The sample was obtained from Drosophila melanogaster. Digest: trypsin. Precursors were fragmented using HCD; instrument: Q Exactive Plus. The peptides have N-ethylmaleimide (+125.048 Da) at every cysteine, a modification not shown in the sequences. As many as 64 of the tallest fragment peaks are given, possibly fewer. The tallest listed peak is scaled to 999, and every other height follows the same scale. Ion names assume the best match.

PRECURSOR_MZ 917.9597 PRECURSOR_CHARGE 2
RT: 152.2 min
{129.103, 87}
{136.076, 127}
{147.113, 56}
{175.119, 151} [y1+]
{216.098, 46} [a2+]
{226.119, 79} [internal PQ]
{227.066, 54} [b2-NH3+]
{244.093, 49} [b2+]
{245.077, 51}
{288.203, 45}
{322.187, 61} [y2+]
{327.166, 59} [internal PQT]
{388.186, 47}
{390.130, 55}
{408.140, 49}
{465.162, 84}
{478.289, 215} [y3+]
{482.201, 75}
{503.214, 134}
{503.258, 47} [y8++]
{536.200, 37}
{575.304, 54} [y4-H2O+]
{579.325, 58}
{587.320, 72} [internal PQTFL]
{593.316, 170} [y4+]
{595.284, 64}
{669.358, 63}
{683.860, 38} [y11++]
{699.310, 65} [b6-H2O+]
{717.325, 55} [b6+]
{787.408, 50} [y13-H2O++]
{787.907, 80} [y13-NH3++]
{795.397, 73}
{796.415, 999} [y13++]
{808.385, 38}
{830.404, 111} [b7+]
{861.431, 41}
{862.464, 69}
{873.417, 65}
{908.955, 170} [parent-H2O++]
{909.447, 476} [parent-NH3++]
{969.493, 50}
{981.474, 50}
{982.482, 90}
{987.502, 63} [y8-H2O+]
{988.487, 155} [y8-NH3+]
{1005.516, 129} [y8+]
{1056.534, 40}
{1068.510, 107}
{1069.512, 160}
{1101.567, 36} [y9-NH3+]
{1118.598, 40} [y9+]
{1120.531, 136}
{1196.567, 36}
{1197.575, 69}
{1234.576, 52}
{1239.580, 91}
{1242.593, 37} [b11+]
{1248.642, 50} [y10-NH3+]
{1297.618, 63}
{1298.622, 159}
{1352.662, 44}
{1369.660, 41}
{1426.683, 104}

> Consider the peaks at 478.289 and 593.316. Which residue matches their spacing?
Measured gap 115.027 versus residue mass 115.027: a match to aspartate (D).

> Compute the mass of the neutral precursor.
From (m/z − 1.00728) × 2 we get 1833.905 Da.

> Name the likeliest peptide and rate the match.
NEPQTFLPSIDDRFR
Conf.: high
Other contenders: none

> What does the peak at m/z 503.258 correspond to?
The peak at m/z 503.258 comes from y8++, that is, the last 8 residues (PSIDDRFR), charge 2+.

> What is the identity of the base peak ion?
The peak at m/z 796.415 is the ion y13++, which here means the last 13 residues (PQTFLPSIDDRFR), charge 2+.

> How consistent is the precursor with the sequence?
Expected m/z 917.9578; deviation +2.1 ppm.